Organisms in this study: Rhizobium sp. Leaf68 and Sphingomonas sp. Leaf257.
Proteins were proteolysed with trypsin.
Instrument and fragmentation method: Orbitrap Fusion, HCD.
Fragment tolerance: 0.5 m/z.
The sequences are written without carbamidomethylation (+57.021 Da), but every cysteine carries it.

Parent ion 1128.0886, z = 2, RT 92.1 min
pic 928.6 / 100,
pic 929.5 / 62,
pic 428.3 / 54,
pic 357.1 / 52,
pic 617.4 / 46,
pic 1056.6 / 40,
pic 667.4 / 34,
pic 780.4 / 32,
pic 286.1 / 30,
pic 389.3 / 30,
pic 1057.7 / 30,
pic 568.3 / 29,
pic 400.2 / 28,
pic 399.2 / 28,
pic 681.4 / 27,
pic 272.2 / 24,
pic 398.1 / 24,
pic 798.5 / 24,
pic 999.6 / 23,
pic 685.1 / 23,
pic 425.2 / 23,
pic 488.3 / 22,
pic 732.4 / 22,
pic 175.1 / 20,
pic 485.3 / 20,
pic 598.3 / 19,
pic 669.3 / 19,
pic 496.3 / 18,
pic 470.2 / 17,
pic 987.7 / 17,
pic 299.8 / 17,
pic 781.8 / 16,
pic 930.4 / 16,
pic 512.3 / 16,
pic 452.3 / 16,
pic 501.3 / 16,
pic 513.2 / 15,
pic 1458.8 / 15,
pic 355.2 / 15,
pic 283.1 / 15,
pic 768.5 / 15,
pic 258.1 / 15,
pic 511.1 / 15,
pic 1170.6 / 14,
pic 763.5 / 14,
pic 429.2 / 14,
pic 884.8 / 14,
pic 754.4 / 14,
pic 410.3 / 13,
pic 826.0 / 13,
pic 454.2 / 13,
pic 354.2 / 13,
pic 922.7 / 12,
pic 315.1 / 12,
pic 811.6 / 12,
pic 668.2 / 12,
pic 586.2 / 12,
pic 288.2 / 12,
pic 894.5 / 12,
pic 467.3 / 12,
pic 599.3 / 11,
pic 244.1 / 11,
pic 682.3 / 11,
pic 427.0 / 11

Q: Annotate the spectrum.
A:
y1+ 175.1
y2+ 288.2
y3+ 389.3
b4+ 399.2
b5-H2O+ 452.3
b5+ 470.2
y4+ 488.3
b7+ 598.3
y5+ 617.4
b8-H2O+ 681.4
b8-H2O+ 13C 682.3
y6+ 732.4
b9-H2O+ 780.4
b9+ 798.5
y8+ 928.6
y8+ 13C 929.5
y9+ 999.6
y10+ 1056.6
y10+ 13C 1057.7
y11+ 1170.6

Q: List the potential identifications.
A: IGIDAAGTVTWNGAPVDEVTLR
Est. probability: 99%